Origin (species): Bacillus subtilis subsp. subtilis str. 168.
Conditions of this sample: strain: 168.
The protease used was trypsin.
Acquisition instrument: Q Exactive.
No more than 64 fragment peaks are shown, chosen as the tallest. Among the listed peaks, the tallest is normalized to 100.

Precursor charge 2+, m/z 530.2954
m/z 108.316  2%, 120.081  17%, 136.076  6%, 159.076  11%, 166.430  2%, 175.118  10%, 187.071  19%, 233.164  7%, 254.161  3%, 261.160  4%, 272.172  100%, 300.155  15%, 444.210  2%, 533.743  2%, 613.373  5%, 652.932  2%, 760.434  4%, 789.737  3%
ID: DALFIIDPR
Chance of being right: 0.99
Molecular formula: C49H78N12O14; Error: +0.2 ppm; Intensity explained: 91%; Bonds covered: 5 of 8; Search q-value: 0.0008; Organism: Bacillus subtilis; Observed mass: 1058.576 Da; Termini: one end was not made by the enzyme
Peak assignments:
m/z 108.316  2% ?, 120.081  17% immonium F, 136.076  6% ?, 159.076  11% a2, 166.430  2% ?, 175.118  10% y1, 187.071  19% b2, 233.164  7% int. LF-CO, 254.161  3% y2-H2O, 261.160  4% int. LF, 272.172  100% y2, 300.155  15% b3, 444.210  2% ?, 533.743  2% ?, 613.373  5% y5, 652.932  2% ?, 760.434  4% y6, 789.737  3% ?